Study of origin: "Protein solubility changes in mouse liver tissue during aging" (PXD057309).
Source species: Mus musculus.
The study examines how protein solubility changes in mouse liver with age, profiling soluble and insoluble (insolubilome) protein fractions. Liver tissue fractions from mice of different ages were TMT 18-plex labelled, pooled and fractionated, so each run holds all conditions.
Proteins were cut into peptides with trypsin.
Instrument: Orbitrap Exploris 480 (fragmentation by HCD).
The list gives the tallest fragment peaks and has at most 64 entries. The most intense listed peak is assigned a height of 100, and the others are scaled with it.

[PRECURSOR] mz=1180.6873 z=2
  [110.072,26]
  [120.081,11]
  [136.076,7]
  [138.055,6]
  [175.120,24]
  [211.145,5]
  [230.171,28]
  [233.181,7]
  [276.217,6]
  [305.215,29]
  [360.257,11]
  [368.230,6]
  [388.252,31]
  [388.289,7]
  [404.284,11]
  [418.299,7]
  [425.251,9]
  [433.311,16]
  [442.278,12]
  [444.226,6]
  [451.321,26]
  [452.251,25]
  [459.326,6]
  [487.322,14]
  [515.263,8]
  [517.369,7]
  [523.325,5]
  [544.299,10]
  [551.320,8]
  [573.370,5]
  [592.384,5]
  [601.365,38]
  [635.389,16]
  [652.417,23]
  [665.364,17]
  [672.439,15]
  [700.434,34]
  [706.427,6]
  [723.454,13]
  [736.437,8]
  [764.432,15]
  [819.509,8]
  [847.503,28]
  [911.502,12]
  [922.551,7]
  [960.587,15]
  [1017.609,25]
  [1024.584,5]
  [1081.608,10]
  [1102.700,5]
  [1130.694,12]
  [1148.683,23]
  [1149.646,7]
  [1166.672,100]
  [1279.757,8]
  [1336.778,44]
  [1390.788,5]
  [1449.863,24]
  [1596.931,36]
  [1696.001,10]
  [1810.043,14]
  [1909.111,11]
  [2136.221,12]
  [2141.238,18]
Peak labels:
mz,ion
120.081,immonium F
175.120,y1
211.145,int(IP)
305.215,tag ion
368.230,y3-NH3
425.251,y4-NH3
442.278,y4
444.226,int(PFAQ)
452.251,b1
487.322,b2-CH4SO
515.263,int(PFAQA)
523.325,a2
551.320,b2
601.365,b3-CH4SO
635.389,y6-NH3
652.417,y6
665.364,b3
700.434,b4-CH4SO
706.427,y7-NH3
723.454,y7
736.437,a4
764.432,b4
847.503,b5-CH4SO
911.502,b5
922.551,y9
960.587,b6-CH4SO
1017.609,b7-CH4SO
1024.584,b6
1081.608,b7
1130.694,b8-CH4SO
1148.683,precursor-CH4SO²⁺
1149.646,y11-NH3
1166.672,y11
1279.757,y12
1336.778,y13
1449.863,y14
1596.931,y15
1696.001,y16
1810.043,y17
1909.111,y18
Hits:
1. [+304.2071]-M[+15.9949]VNVFLGIPFAQAPLGPLR | 0.99
Modifications: a TMTpro tag on the N-terminus and oxidation on M1 | Calculated monoisotopic mass: 2359.3411 Da | Precursor error: +8.0 ppm | Intensity explained: 72% | From protein: Carboxylesterase 3A (Ces3a, Q63880) | Position in protein: 59-77 | Species: Mus musculus | Measured neutral mass: 2359.360 Da | Residues the ladder does not order: P9-F10, A11-Q12, P14-L15, G16-L18